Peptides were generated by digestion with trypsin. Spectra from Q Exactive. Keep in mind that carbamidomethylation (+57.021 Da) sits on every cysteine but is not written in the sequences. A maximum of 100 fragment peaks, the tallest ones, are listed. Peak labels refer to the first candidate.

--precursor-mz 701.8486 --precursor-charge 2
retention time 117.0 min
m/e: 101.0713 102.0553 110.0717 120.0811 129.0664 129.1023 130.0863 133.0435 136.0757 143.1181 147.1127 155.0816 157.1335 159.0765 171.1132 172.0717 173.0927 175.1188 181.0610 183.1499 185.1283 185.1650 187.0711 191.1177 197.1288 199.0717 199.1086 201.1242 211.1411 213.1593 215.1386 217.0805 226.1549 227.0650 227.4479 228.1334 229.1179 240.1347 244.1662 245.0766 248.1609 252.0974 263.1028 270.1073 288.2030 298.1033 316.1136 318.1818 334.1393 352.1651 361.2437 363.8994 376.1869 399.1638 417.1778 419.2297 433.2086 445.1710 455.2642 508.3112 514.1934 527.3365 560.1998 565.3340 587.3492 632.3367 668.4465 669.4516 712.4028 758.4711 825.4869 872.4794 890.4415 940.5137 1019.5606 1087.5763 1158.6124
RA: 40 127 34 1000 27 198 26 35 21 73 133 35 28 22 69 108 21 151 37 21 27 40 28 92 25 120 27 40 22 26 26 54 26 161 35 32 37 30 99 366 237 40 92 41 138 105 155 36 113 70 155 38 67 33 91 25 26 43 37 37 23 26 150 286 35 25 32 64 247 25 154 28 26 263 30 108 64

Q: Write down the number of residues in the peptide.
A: Residues: 12.

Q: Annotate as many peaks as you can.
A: y1 (147.1127), y2 (248.1609), y3 (361.2437), y4 (508.3112), y5 (565.3340), y6 (712.4028), y7 (825.4869), y8 (940.5137), y9 (1087.5763), y10 (1158.6124), b2 (245.0766), b3 (316.1136), y1-H2O (129.1023), y1-NH3 (130.0863), b2-H2O (227.0650), b3-H2O (298.1033), b4-H2O (445.1710), b5-H2O (560.1998), a1 (102.0553), a2 (217.0805), int DA-CO (159.0765), int DA (187.0711), int LT-H2O (197.1288), int DL-CO (201.1242), int LT (215.1386), int DL (229.1179), int FD (263.1028), int LFG (318.1818), int DAF (334.1393), int FGF (352.1651), int FDL (376.1869), int GFLT (419.2297), int DLFG (433.2086), imm(F) (120.0811)

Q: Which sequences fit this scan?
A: EDAFDLFGFLTK (0.99)

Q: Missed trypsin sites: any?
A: No, none.

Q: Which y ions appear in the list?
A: y1, y2, y3, y4, y5, y6, y7, y8, y9 and y10.